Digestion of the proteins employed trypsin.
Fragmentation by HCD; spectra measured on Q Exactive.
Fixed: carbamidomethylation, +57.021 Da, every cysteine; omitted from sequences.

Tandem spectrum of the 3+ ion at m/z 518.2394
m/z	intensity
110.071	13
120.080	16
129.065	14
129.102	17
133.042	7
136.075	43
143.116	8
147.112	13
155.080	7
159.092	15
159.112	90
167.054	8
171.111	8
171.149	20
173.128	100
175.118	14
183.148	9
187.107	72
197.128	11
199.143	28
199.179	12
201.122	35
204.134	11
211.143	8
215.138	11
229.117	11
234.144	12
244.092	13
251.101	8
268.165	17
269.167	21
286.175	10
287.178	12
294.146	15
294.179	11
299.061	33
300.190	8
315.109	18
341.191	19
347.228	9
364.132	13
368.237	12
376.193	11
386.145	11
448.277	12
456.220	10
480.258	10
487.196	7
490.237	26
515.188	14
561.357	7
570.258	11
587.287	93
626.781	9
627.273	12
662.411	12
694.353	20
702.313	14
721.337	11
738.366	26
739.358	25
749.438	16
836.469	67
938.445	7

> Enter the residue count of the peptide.
Residue count: 13.

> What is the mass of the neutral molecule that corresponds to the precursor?
Mass (neutral) 1551.696 Da, computed as (m/z − 1.00728) × 3.

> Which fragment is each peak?
175.118 -> y1 +R; 376.193 -> y3 +SN; 490.237 -> y4 +N; 587.287 -> y5 +P; 294.146 -> y5 2+; 702.313 -> y6 +D; 251.101 -> b2 +YS; 570.258 -> y5-NH3; 364.132 -> b3-H2O; 136.075 -> imm Y

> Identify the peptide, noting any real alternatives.
YSMVELQDPNSNR (confident)